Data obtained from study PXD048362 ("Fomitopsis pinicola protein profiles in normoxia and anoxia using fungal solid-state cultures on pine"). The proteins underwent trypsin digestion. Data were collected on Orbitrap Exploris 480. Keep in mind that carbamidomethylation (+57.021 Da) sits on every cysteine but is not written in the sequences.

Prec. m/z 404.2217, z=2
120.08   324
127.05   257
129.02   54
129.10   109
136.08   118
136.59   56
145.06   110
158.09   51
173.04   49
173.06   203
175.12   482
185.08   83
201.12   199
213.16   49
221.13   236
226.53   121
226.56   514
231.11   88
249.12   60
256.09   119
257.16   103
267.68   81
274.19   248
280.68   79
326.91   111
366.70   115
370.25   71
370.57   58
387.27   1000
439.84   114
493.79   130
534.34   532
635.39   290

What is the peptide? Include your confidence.
- GDTFLVR - 99%

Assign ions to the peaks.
[(387.27, "y3"), (534.34, "y4"), (175.12, "y1"), (120.08, "immonium F"), (635.39, "y5"), (274.19, "y2"), (221.13, "TF-CO internal"), (173.06, "b2"), (256.09, "b3-H2O"), (366.70, "y6-H2O++"), (145.06, "a2"), (257.16, "y2-NH3"), (231.11, "TF-H2O internal"), (267.68, "y4++"), (370.25, "y3-NH3"), (249.12, "TF internal"), (158.09, "y1-NH3"), (213.16, "LV internal")]

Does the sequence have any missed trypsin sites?
Missed cleavages: none.

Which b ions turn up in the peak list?
b2.

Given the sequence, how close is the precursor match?
The error is +0.2 ppm relative to the theoretical m/z of 404.2216.